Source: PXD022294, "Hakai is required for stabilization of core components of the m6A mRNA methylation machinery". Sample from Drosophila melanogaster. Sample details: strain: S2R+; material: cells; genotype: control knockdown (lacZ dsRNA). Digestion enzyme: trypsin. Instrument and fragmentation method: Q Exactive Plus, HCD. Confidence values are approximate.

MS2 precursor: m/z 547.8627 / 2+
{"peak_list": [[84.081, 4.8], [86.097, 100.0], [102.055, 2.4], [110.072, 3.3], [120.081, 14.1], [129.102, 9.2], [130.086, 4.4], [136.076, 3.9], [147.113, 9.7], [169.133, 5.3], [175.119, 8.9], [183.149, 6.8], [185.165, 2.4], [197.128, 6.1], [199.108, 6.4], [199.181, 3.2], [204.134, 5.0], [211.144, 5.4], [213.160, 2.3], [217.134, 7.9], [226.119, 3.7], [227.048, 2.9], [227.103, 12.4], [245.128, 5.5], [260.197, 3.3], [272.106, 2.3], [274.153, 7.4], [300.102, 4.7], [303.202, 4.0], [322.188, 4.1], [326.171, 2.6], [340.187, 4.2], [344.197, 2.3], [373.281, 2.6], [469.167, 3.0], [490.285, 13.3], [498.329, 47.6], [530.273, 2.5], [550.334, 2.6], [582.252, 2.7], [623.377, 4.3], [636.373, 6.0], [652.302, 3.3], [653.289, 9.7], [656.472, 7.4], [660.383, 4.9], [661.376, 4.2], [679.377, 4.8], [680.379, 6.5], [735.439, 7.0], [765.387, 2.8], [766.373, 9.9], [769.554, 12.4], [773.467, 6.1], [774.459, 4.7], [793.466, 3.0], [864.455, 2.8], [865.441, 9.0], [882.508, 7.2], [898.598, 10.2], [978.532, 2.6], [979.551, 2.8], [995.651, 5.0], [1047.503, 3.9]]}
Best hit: VPEIALVIIK (99%)
Modifications: none
Molecular formula: C53H95N11O13
Intensity explained: 55%
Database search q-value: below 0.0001
Species: Drosophila melanogaster
Residues the ladder does not order: A5-L6
Peak assignments:
86.097	imm L/I
498.329	y9^2
769.554	y7
227.103	int PE
898.598	y8
147.113	y1
129.102	y1-H2O
656.472	y6
199.108	int PE-CO
197.128	b2
169.133	a2
995.651	y9
84.081	imm K-NH3
130.086	y1-NH3
623.377	b6
340.187	int PEI
260.197	y2
326.171	b3
373.281	y3
185.165	int LV-CO
102.055	imm E
213.160	int LV